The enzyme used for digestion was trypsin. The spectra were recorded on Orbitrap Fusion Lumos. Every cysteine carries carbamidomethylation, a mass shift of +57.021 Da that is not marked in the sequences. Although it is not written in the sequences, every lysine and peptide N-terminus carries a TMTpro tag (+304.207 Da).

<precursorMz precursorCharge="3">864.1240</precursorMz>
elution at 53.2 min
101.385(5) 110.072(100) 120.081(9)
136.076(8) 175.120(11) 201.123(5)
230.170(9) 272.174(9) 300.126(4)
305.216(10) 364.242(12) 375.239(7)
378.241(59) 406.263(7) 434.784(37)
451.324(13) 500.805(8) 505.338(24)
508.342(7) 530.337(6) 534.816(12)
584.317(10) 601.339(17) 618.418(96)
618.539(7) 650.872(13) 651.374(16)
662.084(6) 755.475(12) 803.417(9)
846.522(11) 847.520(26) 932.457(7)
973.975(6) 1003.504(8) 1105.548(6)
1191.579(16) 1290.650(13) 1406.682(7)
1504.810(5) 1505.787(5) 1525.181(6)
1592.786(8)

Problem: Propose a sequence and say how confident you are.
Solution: TVLHLMSVDVSTAEAMPESLR
Probability correct: 0.99

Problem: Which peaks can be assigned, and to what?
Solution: 110.072 [immonium H], 175.120 [y1], 305.216 [intact tag], 375.239 [y3], 378.241 [b4(2+)], 406.263 [b1], 434.784 [b5(2+)], 505.338 [b2], 534.816 [b7-H2O(2+)], 584.317 [y5-NH3], 601.339 [y5], 618.418 [b3], 650.872 [b9(2+)], 651.374 [b9(2+) M+1], 755.475 [b4], 803.417 [y7], 932.457 [y8], 1003.504 [y9], 1191.579 [y11], 1290.650 [y12]

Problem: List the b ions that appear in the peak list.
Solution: b1, b2, b3, b4, b5 and b9.

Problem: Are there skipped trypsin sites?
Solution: No, none.

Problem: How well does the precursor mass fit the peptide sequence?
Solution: The mass error is +1.3 ppm, as the calculated m/z is 864.1228.

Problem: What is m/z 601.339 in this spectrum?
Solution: You are looking at y5 at m/z 601.339, which corresponds to the last 5 residues (PESLR), charge 1+.